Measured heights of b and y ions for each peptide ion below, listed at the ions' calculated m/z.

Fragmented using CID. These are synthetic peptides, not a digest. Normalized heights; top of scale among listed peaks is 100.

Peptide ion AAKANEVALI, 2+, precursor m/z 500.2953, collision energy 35
245.186;20 <y2>
271.176;9 <b3>
316.223;8 <y3>
342.214;4 <b4>
378.206;22 <b8++>
415.292;15 <y4>
429.258;4 <y8++>
434.748;100 <b9++>
456.257;10 <b5>
464.777;8 <y9++>
544.334;4 <y5>
585.299;14 <b6>
658.377;4 <y6>
684.367;22 <b7>
729.414;4 <y7>
755.405;68 <b8>
857.509;4 <y8>
868.489;39 <b9>

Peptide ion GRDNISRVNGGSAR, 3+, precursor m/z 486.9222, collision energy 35
175.119;21 <y1>
214.130;9 <b2>
246.156;7 <y2>
322.162;4 <b6++>
329.157;24 <b3>
330.675;4 <y7++>
333.188;4 <y3>
390.210;12 <y4>
400.212;39 <b7++>
408.725;25 <y8++>
443.200;46 <b4>
447.231;43 <y5>
449.746;13 <b8++>
452.241;45 <y9++>
506.768;12 <b9++>
508.783;21 <y10++>
535.279;8 <b10++>
556.284;17 <b5>
561.274;33 <y6>
563.789;16 <b11++>
565.805;92 <y11++>
607.305;37 <b12++>
623.318;100 <y12++>
642.824;57 <b13++>
643.316;43 <b6>
660.342;30 <y7>
701.369;1 <y13++>
799.417;7 <b7>
816.443;3 <y8>

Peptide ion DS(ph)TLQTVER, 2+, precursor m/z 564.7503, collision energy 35
175.119;11 <y1>
283.033;5 <b2>
304.162;51 <y2>
316.672;3 <y5++>
373.214;2 <y6++>
384.080;5 <b3>
403.230;32 <y3>
423.738;6 <y7++>
497.164;43 <b4>
504.278;100 <y4>
507.237;71 <y8++>
625.223;23 <b5>
632.336;80 <y5>
726.271;5 <b6>
745.420;24 <y6>
825.339;7 <b7>
846.468;10 <y7>
954.382;7 <b8>

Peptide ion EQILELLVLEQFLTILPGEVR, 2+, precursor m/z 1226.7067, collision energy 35
557.304;49 <y5>
572.840;2 <y10++>
670.388;100 <y6>
701.390;2 <y12++>
726.403;3 <b6>
757.932;1 <y13++>
783.472;8 <y7>
839.487;3 <b7>
884.520;18 <y8>
920.551;2 <y16++>
938.556;4 <b8>
985.072;2 <y17++>
997.604;5 <y9>
1041.614;2 <y18++>
1051.640;6 <b9>
1098.156;4 <y19++>
1144.672;4 <y10>
1162.185;3 <y20++>
1180.682;4 <b10>
1272.731;2 <y11>
1308.741;2 <b11>
1401.774;2 <y12>
1455.809;8 <b12>
1514.858;2 <y13>
1568.893;14 <b13>
1669.941;5 <b14>
1783.025;32 <b15>
1896.109;49 <b16>

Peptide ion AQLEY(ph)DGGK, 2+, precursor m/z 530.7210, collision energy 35
200.103;32 <b2>
261.156;4 <y3>
313.187;12 <b3>
376.183;2 <y4>
431.173;7 <y7++>
442.230;5 <b4>
495.202;4 <y8++>
619.212;14 <y5>
685.259;1 <b5>
748.255;36 <y6>
800.286;3 <b6>
861.339;100 <y7>

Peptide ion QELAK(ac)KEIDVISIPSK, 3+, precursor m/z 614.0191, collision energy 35
234.145;3 <y2>
258.108;5 <b2>
322.703;4 <y6++>
331.198;47 <y3>
370.719;2 <b6++>
371.193;5 <b3>
372.237;4 <y7++>
429.750;5 <y8++>
435.240;6 <b7++>
442.230;5 <b4>
444.282;28 <y4>
486.292;10 <y9++>
491.782;10 <b8++>
531.314;85 <y5>
549.295;19 <b9++>
550.814;5 <y10++>
598.830;33 <b10++>
612.335;1 <b5>
644.398;100 <y6>
655.372;13 <b11++>
698.888;15 <b12++>
699.914;15 <y12++>
735.432;17 <y13++>
740.430;4 <b6>
743.466;40 <y7>
755.430;10 <b13++>
791.974;24 <y14++>
803.956;3 <b14++>
847.472;6 <b15++>
856.496;6 <y15++>
858.493;60 <y8>
869.473;5 <b7>
971.577;11 <y9>
982.557;3 <b8>
1097.584;3 <b9>
1100.620;4 <y10>
1196.652;1 <b10>

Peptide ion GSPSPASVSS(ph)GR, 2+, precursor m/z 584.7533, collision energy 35
175.119;1 <y1>
232.140;2 <y2>
329.146;8 <b4>
372.158;2 <y7++>
399.139;3 <y3>
420.684;9 <y8++>
464.200;15 <y9++>
486.171;8 <y4>
497.235;4 <b6>
512.727;100 <y10++>
556.243;15 <y11++>
672.271;5 <y6>
683.336;3 <b8>
743.308;2 <y7>
770.368;1 <b9>
840.361;27 <y8>
927.393;2 <y9>
1024.446;2 <y10>

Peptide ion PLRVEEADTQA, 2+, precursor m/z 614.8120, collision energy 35
218.114;5 <y2>
319.161;8 <y3>
367.245;5 <b3>
398.222;2 <b7++>
434.188;4 <y4>
455.735;9 <b8++>
466.314;3 <b4>
505.225;8 <y5>
506.259;15 <b9++>
509.744;2 <y9++>
566.286;2 <y10++>
570.288;100 <b10++>
595.356;12 <b5>
634.268;3 <y6>
724.399;9 <b6>
763.310;1 <y7>
795.436;13 <b7>
862.379;2 <y8>
910.463;28 <b8>
1011.511;17 <b9>
1018.480;2 <y9>

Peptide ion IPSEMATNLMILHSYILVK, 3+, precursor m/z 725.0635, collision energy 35
211.144;3 <b2>
246.181;6 <y2>
298.176;6 <b3>
318.210;3 <y5++>
359.265;6 <y3>
427.219;11 <b4>
430.255;20 <y7++>
472.349;6 <y4>
486.797;14 <y8++>
543.340;11 <y9++>
558.259;9 <b5>
608.860;11 <y10++>
629.296;11 <b6>
635.413;17 <y5>
665.402;26 <y11++>
769.889;14 <b14++>
772.947;17 <y13++>
808.466;57 <y14++>
844.387;20 <b8>
851.421;26 <b15++>
859.504;51 <y7>
873.986;69 <y15++>
907.963;37 <b16++>
938.507;26 <y16++>
957.471;26 <b9>
964.505;23 <b17++>
972.588;46 <y8>
982.023;100 <y17++>
1014.039;9 <b18++>
1030.550;57 <y18++>
1085.672;11 <y9>
1088.511;23 <b10>
1201.596;6 <b11>
1216.712;6 <y10>
1314.680;9 <b12>

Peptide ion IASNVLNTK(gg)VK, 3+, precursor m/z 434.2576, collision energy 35
147.113;9 <y1>
185.128;26 <b2>
244.663;8 <y3++>
246.181;18 <y2>
272.160;3 <b3>
295.187;5 <y4++>
352.208;20 <y5++>
386.203;11 <b4>
408.751;26 <y6++>
458.285;10 <y7++>
485.272;74 <b5>
488.319;43 <y3>
515.306;5 <y8++>
528.296;17 <b9++>
558.822;100 <y9++>
577.830;11 <b10++>
589.367;15 <y4>
594.341;54 <y10++>
598.356;11 <b6>
703.410;63 <y5>
712.399;6 <b7>
813.446;4 <b8>
816.494;2 <y6>

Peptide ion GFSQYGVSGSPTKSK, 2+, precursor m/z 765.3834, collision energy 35
234.145;6 <y2>
292.129;3 <b3>
362.240;5 <y3>
396.217;1 <y8++>
420.188;3 <b4>
463.287;2 <y4>
474.261;1 <y10++>
555.793;8 <y11++>
560.340;37 <y5>
583.251;12 <b5>
619.822;11 <y12++>
640.273;3 <b6>
647.372;12 <y6>
648.815;3 <b13++>
663.338;53 <y13++>
704.394;45 <y7>
739.341;22 <b7>
791.426;96 <y8>
826.373;6 <b8>
883.394;2 <b9>
890.494;15 <y9>
947.516;100 <y10>
970.427;11 <b10>
1110.579;51 <y11>
1168.527;4 <b12>
1238.638;2 <y12>
1296.622;8 <b13>
1325.670;5 <y13>
1383.654;9 <b14>